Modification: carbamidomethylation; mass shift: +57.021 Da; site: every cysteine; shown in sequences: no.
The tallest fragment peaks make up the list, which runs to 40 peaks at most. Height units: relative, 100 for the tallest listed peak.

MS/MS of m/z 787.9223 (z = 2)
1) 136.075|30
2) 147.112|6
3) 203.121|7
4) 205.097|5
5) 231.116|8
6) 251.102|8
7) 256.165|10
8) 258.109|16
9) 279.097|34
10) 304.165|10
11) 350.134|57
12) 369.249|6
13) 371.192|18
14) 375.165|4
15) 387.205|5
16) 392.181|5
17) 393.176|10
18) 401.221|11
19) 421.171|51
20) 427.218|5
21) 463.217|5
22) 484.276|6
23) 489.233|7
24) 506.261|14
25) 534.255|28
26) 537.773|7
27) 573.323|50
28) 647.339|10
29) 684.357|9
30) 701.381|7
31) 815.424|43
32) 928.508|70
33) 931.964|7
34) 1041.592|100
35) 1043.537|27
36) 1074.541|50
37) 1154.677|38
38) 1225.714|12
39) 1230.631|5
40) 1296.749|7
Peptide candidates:
  YDAAIILNQPSLEK, probability 0.99
Chemical formula: C71H115N17O23; Theoretical neutral mass: 1573.8352 Da; Precursor mass error: -3.3 ppm; Matched intensity: 79%; Backbone bonds with an ion: 9 of 13; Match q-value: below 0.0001
Interpreted peaks: y1 at 147.11, y5 at 573.32, y6 at 701.38, y7 at 815.42, y8 at 928.51, y9 at 1041.59, y10 at 1154.68, y11 at 1225.71, y12 at 1296.75, b2 at 279.10, b3 at 350.13, b4 at 421.17, b5 at 534.26, b6 at 647.34, y6-NH3 at 684.36, a2 at 251.10, a4 at 393.18, a5 at 506.26, internal AAI at 256.17, internal DAA at 258.11, internal AAII at 369.25, internal DAAI at 371.19, internal PSLE at 427.22, imm Y at 136.08

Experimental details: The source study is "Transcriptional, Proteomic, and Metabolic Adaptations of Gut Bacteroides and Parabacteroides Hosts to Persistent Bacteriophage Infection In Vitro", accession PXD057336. Proteins were digested with trypsin. Spectra from Orbitrap Exploris 480, fragmentation method HCD.